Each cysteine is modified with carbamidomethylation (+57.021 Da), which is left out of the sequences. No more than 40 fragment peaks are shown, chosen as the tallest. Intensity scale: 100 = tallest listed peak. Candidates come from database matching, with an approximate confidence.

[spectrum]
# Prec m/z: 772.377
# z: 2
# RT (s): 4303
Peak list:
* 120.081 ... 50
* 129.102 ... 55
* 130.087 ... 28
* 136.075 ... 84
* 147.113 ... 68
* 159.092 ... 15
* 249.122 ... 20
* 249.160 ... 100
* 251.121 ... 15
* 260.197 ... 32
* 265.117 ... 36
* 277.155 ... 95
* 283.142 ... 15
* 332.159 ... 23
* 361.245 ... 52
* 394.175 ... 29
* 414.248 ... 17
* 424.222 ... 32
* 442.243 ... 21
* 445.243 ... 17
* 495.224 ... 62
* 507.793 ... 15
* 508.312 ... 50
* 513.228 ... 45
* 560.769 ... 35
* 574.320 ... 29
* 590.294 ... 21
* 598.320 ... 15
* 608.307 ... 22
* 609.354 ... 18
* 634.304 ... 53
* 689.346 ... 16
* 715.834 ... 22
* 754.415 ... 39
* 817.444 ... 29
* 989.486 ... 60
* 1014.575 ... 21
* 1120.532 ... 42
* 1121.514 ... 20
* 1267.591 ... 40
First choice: LYFMGDKDGQLEK 0.98
Modifications: none; Molecular formula: C69H106N16O22S; Calculated monoisotopic mass: 1542.7388 Da; Protein match: A-kinase anchor protein 4 (AKAP4, Q5JQC9); Position in protein: 791-803; Species: Homo sapiens; Order not shown by the fragments: G5-D6, G9-E12
Fragment matches:
120.081 → F immonium
129.102 → y1-H2O
130.087 → y1-NH3
136.075 → Y immonium
147.113 → y1
249.160 → a2
277.155 → b2
424.222 → b3
560.769 → y10^2
574.320 → y5
634.304 → y11^2
689.346 → y6
715.834 → y12^2
817.444 → y7
989.486 → y9
1120.532 → y10
1267.591 → y11

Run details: Organism of origin: Homo sapiens. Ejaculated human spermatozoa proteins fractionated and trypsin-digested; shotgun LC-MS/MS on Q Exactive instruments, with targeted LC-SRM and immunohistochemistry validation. Recorded for this sample: material: ejaculated spermatozoa. The method of fragmentation was HCD.